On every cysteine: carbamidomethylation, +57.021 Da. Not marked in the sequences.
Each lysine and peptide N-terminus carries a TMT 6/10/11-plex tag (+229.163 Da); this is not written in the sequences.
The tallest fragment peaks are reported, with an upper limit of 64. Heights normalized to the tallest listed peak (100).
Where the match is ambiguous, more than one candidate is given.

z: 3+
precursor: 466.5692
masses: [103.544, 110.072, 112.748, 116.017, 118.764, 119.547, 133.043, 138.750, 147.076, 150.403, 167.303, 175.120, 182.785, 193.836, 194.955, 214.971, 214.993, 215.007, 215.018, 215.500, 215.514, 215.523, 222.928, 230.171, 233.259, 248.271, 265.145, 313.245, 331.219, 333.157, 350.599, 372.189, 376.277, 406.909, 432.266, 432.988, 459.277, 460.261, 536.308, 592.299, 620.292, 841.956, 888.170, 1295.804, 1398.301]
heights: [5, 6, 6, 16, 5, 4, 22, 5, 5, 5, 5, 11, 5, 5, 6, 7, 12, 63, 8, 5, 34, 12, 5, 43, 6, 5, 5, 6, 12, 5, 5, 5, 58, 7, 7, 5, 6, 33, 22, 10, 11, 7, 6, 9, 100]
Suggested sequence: TECNQCK
Probability: 95%
Other candidates: none close
Modifications: only the fixed ones | Calculated monoisotopic mass: 1396.6845 Da | Precursor mass error: +0.9 ppm | Matched intensity: 35% | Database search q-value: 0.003 | From protein: RNA-binding protein EWS (EWSR1, Q01844)
Interpreted peaks: y1 (376.277); whole tag (230.171); b2 (460.261); immonium C(cam) (133.043); y2 (536.308); b1 (331.219); b3 (620.292); a3 (592.299); a2 (432.266)

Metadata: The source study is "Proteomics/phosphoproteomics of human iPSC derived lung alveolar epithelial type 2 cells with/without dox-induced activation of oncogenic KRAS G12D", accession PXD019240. Source organism: Homo sapiens. Experimental condition: strain: iPSC line with NKX2-1 GFP and SFTPC tdTomato reporters; material: iPSC-derived alveolar epithelial type 2 cells; genotype: doxycycline-inducible KRAS G12D in AAVS1; extract: whole proteome; tmt mix: doxycycline vs vehicle. Protein cleavage by trypsin. Spectra were acquired on Q Exactive HF-X. Charge deconvolution was applied to those fragments whose charge was readable.